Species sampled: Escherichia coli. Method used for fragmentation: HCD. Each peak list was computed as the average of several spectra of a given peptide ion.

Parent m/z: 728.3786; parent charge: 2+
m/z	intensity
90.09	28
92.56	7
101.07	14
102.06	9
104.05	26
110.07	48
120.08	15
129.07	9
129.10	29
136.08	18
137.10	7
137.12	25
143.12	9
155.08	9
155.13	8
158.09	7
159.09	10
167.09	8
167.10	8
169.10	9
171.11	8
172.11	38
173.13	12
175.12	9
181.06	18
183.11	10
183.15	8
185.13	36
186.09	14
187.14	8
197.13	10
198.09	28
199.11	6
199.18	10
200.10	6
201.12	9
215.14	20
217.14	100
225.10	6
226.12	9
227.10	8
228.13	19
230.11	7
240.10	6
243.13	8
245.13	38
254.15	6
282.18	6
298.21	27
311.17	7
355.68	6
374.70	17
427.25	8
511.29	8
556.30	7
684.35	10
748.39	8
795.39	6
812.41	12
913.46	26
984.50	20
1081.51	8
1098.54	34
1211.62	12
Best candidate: MLINATQQEELR[Label:13C(6)15N(4)] [secure]
PTMs: a heavy SILAC label on R12; Elemental formula: C54[13C]6H104N14[15N]4O21S; Theoretical neutral mass: 1454.7427 Da; Source protein: Ribonuclease E (rne, P21513)
Fragment annotation: immonium Q (101.07), immonium E (102.06), immonium M (104.05), y1 (185.13), a2 (217.14), b2 (245.13), y2 (298.21), y3 (427.25), y4 (556.30), y5 (684.35), y6-NH3 (795.39), y6 (812.41), y7 (913.46), y8 (984.50), y9-NH3 (1081.51), y9 (1098.54), y10 (1211.62)